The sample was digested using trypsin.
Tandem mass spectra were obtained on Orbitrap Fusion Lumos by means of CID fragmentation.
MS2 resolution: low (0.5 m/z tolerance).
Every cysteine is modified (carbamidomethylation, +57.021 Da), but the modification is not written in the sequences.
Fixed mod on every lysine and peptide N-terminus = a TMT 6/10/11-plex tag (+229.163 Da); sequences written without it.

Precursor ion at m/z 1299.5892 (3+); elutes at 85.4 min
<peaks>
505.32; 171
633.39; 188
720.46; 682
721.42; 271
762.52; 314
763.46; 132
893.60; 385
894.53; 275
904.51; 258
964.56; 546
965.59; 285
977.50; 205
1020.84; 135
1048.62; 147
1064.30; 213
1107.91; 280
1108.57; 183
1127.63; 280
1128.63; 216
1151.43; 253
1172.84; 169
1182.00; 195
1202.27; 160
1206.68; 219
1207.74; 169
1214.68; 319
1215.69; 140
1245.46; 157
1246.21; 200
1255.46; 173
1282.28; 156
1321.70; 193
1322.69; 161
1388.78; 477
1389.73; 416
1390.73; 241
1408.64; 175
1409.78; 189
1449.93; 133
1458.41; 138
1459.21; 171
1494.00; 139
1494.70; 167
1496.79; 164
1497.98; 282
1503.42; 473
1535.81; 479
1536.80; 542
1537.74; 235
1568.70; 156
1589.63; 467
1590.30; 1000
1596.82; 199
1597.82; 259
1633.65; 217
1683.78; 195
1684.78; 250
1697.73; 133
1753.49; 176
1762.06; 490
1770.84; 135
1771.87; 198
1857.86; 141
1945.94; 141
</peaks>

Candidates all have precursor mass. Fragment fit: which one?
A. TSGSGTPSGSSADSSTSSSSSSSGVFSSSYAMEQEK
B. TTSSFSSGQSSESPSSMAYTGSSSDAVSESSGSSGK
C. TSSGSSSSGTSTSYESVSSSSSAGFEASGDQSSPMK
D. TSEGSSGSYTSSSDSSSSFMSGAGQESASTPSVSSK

Answer A: TSGSGTPSGSSADSSTSSSSSSSGVFSSSYAMEQEK. Tally of matched b and y ions: 26 for A, 0 for B, 3 for C and 1 for D.

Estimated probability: 0.99
Fragment assignments:
y2+: 505.32
y3+: 633.39
b6+: 720.46
b6+ M+1: 721.42
y4+: 762.52
y4+ M+1: 763.46
y5+: 893.60
y5+ M+1: 894.53
b8+: 904.51
y6+: 964.56
y6+ M+1: 965.59
y17++: 1020.84
b10+: 1048.62
y18++: 1064.30
y19++: 1107.91
y7+: 1127.63
y7+ M+1: 1128.63
y20++: 1151.43
b25-H2O++: 1172.84
b25++: 1182.00
b12+: 1206.68
b12+ M+1: 1207.74
y8+: 1214.68
y8+ M+1: 1215.69
y22++: 1245.46
b26-H2O++: 1246.21
b26++: 1255.46
b13+: 1321.70
b13+ M+1: 1322.69
y10+: 1388.78
y10+ M+1: 1389.73
b14+: 1408.64
b14+ M+1: 1409.78
b30-H2O++: 1458.41
y11+: 1535.81
y11+ M+1: 1536.80
y30++: 1589.63
b16+: 1596.82
b17+: 1683.78
b17+ M+1: 1684.78
b18+: 1770.84
b19+: 1857.86